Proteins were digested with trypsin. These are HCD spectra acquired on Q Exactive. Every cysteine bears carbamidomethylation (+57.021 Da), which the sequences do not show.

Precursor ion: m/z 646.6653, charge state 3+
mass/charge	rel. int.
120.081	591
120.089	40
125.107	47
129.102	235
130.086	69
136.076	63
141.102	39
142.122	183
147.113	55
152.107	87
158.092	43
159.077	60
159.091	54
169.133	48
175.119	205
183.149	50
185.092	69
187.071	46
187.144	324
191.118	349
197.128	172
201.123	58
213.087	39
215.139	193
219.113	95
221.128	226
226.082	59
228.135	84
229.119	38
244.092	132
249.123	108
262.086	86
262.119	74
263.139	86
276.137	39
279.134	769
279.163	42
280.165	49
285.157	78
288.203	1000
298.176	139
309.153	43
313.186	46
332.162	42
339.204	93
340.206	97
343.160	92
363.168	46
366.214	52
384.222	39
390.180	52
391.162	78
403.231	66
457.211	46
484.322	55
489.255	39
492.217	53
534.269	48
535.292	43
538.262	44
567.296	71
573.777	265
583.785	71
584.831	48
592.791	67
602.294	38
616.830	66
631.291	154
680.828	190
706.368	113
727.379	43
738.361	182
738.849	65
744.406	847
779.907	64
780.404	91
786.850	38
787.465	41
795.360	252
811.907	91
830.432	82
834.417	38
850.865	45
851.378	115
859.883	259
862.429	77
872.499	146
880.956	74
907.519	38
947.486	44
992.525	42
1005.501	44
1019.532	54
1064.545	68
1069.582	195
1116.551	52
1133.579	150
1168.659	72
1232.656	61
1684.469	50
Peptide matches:
#1 LTTFNEVNM(ox)KPIMDLR (0.99)
Modifications: oxidation on M9
Formula: C84H140N22O26S2
Mass error: -0.5 ppm
Share of listed intensity explained: 47%
Bonds covered: 12 of 15
Neutral mass: 1936.974 Da
Peak assignments:
- imm(F), 120.081
- y1-NH3, 158.092
- y1, 175.119
- a2, 187.144
- b2-H2O, 197.128
- b2, 215.139
- y2, 288.203
- b3-H2O, 298.176
- internal NEV, 343.160
- internal TFN, 363.168
- internal NM(ox)K, 390.180
- internal FNE, 391.162
- y3, 403.231
- internal PIMD, 457.211
- y4, 534.269
- y9-CH4SO++, 535.292
- y9++, 567.296
- y10-CH4SO++, 584.831
- y10++, 616.830
- y12-CH4SO++, 706.368
- y6-NH3, 727.379
- y12++, 738.361
- y6, 744.406
- y13-CH4SO++, 779.907
- y13-CH4SO++ 13C, 780.404
- y13++, 811.907
- y14-CH4SO++, 830.432
- y14++, 862.429
- y7, 872.499
- y8, 1019.532
- y9-CH4SO, 1069.582
- y9-NH3, 1116.551
- y9, 1133.579
- y10, 1232.656